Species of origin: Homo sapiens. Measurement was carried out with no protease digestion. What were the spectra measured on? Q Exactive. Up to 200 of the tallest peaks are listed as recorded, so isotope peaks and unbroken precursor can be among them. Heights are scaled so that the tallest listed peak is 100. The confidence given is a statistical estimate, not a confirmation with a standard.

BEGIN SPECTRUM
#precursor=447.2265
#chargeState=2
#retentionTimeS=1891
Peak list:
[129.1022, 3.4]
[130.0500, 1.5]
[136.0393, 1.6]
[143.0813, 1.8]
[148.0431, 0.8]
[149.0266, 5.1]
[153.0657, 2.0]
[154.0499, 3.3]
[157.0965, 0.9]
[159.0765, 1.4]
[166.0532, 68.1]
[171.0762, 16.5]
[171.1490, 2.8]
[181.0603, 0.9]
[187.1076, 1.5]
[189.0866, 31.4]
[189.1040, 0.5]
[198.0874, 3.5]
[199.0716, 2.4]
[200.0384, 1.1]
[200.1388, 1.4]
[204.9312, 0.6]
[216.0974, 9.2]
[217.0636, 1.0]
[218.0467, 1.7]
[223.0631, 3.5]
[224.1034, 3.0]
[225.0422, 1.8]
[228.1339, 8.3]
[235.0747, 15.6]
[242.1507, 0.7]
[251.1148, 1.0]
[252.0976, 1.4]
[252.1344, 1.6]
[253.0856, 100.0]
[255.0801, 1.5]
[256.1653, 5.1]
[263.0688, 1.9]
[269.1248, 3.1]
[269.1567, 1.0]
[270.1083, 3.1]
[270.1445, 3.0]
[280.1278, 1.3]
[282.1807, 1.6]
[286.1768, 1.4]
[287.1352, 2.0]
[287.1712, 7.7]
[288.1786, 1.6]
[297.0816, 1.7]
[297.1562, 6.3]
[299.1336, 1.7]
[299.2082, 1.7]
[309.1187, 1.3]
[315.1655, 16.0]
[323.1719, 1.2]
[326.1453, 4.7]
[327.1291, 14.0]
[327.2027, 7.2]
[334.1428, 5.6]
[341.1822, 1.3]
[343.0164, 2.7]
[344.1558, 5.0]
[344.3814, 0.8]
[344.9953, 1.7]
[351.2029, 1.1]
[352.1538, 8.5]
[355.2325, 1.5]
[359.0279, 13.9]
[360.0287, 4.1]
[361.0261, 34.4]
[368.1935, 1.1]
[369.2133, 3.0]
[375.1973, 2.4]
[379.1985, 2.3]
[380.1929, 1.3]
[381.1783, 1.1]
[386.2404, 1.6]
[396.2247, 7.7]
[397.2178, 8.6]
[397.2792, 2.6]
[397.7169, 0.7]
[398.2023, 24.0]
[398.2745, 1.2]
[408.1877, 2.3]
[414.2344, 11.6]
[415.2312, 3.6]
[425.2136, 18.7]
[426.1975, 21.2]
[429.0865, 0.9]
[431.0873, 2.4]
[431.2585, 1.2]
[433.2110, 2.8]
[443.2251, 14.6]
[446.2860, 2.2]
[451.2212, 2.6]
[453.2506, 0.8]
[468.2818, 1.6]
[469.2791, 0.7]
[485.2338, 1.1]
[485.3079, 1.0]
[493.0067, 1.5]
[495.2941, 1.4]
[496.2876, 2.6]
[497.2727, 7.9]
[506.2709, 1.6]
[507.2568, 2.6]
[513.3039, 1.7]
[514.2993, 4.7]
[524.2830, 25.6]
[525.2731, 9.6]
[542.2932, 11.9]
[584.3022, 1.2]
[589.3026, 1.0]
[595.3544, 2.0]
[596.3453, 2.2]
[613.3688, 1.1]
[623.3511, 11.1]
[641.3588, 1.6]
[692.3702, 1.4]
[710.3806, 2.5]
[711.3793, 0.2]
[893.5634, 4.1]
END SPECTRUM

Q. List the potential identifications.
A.
* QSAGVVVSM[+15.9949]: firm, 99%

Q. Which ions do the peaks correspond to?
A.
166.0532 y1 +M[+15.9949]
253.0856 y2 +S
352.1538 y3 +V
451.2212 y4 +V
216.0974 b2 +QS
287.1352 b3 +A
344.1558 b4 +G
443.2251 b5 +V
542.2932 b6 +V
641.3588 b7 +V
148.0431 y1-H2O
189.0866 y2-CH4SO
235.0747 y2-H2O
334.1428 y3-H2O
433.2110 y4-H2O
589.3026 y6-H2O
198.0874 b2-H2O
199.0716 b2-NH3
269.1248 b3-H2O
270.1083 b3-NH3
326.1453 b4-H2O
327.1291 b4-NH3
425.2136 b5-H2O
426.1975 b5-NH3
524.2830 b6-H2O
623.3511 b7-H2O
710.3806 b8-H2O
415.2312 a5
514.2993 a6
613.3688 a7
129.1022 int. GV-CO
157.0965 int. GV
159.0765 int. SA
187.1076 int. VS
228.1339 int. AGV
256.1653 int. GVV
286.1768 int. VVS
315.1655 int. SAGV
327.2027 int. AGVV
355.2325 int. GVVV
711.3793 b8-H2O isotope